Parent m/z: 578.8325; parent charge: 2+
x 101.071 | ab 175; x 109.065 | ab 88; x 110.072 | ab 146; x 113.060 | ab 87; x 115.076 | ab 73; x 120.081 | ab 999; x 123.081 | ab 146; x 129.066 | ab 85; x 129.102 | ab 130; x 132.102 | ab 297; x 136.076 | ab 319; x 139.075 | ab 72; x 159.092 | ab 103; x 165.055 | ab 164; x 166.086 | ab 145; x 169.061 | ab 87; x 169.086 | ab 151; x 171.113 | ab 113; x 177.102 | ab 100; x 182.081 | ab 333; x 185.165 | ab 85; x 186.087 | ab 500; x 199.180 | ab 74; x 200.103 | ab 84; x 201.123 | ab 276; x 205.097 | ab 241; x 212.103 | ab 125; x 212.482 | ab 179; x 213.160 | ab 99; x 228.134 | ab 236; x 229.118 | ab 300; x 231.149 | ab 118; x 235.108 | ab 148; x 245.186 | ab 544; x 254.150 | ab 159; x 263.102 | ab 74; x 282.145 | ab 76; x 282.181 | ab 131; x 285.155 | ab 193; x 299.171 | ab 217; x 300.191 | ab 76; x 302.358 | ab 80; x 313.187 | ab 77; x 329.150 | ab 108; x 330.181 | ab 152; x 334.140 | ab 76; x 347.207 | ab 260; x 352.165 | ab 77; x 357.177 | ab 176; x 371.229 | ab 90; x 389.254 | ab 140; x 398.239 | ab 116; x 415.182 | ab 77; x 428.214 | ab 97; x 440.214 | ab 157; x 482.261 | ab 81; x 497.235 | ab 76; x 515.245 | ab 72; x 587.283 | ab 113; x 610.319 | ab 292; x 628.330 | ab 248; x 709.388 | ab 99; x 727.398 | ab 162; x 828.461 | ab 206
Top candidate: VEQASLVGQLL
Confidence in the match: 99%
PTMs: none
Chemical formula: C51H89N13O17
Share of listed intensity explained: 34%
Cleavages seen: 8 of 10
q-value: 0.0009
Protein: Large ribosomal subunit protein uL18 (rplR, Q5ZYM7)
Peptide ends: one end was not made by the enzyme
Stretches of unproven order: V1-E2, G8-Q9
Ion assignments: 101.07 (immonium Q), 132.10 (y1), 201.12 (a2), 229.12 (b2), 245.19 (y2), 282.18 (internal SLV-H2O), 285.16 (internal VGQ), 299.17 (internal GQL), 300.19 (internal SLV), 357.18 (b3), 371.23 (internal ASLV), 398.24 (internal LVGQ), 428.21 (b4), 497.24 (b5-H2O), 515.25 (b5), 610.32 (b6-H2O), 628.33 (b6), 709.39 (b7-H2O), 727.40 (b7)

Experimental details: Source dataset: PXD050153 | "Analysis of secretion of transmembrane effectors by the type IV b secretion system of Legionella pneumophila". The sample analysed here came from Legionella pneumophila. Enzymatic digestion was performed using trypsin. The instrument was Q Exactive, and the fragmentation method was HCD.